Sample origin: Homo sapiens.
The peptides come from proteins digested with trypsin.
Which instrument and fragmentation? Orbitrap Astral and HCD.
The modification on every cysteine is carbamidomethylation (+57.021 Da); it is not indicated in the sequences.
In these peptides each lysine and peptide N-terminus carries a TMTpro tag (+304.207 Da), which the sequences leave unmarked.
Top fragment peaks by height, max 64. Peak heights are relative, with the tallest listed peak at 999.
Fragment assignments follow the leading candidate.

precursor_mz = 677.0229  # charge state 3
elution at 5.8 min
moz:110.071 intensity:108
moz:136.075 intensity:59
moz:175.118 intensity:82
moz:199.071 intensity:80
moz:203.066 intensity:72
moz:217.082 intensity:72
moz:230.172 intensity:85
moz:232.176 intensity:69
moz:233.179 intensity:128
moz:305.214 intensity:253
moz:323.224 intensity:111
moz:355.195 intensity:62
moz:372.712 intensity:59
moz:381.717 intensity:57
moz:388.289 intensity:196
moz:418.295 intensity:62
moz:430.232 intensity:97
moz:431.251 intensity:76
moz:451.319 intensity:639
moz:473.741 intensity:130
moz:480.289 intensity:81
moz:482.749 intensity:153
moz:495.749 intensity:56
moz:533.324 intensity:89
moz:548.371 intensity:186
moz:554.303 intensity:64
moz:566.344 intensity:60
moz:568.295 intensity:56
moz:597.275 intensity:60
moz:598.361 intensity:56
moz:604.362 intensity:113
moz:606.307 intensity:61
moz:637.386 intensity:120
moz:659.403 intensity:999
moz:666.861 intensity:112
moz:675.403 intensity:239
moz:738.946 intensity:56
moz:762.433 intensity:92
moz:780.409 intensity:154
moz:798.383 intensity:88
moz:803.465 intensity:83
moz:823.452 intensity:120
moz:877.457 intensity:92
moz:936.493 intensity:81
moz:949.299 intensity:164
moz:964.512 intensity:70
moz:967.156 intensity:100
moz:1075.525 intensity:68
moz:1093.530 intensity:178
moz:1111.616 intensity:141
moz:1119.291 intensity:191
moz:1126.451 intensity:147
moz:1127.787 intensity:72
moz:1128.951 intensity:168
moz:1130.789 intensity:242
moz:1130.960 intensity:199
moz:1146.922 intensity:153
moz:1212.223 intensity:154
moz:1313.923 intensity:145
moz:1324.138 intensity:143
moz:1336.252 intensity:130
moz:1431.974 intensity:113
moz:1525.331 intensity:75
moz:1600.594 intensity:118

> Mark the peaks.
| m/z | ion |
|---|---|
| 451.32 | y1 +K |
| 566.34 | y2 +D |
| 637.39 | y3 +A |
| 823.45 | y5 +AD |
| 418.30 | b1 +L |
| 604.36 | b3 +GE |
| 675.40 | b4 +A |
| 762.43 | b5 +S |
| 877.46 | b6 +D |
| 1093.53 | b8 +SE |
| 568.30 | y8-17^2+ |
| 1075.53 | b8-18 |
| 305.21 | whole tag |

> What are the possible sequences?
LGEASDSELADADK (0.99)

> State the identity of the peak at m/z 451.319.
m/z 451.319: y1, the last residue (K), charge 1+.

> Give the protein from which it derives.
Centrosomal protein of 170 kDa (CEP170, Q5SW79), residues 1108 to 1121.